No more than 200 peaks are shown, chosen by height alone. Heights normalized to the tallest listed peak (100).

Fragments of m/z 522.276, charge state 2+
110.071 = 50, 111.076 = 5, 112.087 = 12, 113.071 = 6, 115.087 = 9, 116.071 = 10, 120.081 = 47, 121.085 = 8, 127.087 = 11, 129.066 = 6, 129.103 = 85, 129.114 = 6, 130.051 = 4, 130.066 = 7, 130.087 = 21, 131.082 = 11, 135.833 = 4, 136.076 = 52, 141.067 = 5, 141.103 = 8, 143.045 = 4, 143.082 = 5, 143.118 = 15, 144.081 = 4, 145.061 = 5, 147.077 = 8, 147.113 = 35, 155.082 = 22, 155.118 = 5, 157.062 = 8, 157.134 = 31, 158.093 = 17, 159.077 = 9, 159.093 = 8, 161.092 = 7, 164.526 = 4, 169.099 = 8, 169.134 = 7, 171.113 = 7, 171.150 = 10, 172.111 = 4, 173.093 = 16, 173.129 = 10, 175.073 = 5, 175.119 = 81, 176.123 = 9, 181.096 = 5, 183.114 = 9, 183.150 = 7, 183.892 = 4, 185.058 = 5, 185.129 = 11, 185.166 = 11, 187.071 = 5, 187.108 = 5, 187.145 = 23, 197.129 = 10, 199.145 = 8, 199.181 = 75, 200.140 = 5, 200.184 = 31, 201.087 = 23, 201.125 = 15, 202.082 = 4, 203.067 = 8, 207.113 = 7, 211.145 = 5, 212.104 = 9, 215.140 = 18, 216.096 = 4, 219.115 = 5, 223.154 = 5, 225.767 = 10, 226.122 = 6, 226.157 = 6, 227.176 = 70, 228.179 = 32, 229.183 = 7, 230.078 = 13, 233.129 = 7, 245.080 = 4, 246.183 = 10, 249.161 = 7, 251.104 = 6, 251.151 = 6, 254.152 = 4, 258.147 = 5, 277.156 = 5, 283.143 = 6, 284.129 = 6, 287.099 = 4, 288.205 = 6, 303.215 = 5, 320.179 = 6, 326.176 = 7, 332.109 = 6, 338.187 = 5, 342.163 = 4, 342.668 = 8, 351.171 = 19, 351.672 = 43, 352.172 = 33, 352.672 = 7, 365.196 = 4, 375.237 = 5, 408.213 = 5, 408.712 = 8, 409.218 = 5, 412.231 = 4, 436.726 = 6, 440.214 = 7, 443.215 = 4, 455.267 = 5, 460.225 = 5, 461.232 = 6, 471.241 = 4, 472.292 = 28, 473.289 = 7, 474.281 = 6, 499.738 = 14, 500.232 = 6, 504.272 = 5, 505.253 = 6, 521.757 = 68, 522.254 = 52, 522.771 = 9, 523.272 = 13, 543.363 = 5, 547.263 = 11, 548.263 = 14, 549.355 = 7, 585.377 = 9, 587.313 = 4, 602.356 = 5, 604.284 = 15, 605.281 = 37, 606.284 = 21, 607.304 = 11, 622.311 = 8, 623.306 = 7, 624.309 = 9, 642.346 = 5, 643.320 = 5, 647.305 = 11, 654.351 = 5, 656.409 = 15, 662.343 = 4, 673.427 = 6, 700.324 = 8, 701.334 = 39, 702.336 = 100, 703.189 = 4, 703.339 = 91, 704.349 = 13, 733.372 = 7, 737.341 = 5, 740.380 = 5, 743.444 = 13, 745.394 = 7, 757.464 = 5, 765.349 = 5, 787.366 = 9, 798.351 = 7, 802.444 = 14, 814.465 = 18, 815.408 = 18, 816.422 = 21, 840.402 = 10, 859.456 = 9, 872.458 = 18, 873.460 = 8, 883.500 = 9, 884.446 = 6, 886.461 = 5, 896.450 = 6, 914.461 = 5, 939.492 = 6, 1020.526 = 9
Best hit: NDGTALPLSR
Confidence in the match: good, 90%
PTMs: none
Chemical formula: C43H74N14O16
Bond coverage: 7 of 9
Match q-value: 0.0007
Protein: Fibronectin type III-like domain-containing protein (CFC21_061413, A0A9R1KGU0)
Position in protein: 404-413
Taxon: Triticum aestivum
Peak annotations: 175.119 y1; 375.237 y3; 472.292 y4; 585.377 y5; 656.409 y6; 757.464 y7; 814.465 y8; 230.078 b2; 287.099 b3; 158.093 y1-NH3; 455.267 y4-NH3; 202.082 a2; 112.087 Imm-R-NH3; 129.114 Imm-R; 176.123 y1 M+1
Likely co-fragmented peptide: LILPGSGGGGGR (2+, m/z 520.79): 227.176 b2; 460.225 y6; 547.263 y7; 604.284 y8; 701.334 y9

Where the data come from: In terms of species, the sample is from Triticum aestivum. Sample conditions: material: protoplasts; genotype: transient expression of TaSGT1-GFP; treatment: bait TaSGT1-GFP; time: 16 h after transfection; extract: immunoprecipitation eluate. Proteins were cut into peptides with trypsin. The spectra were recorded with HCD fragmentation.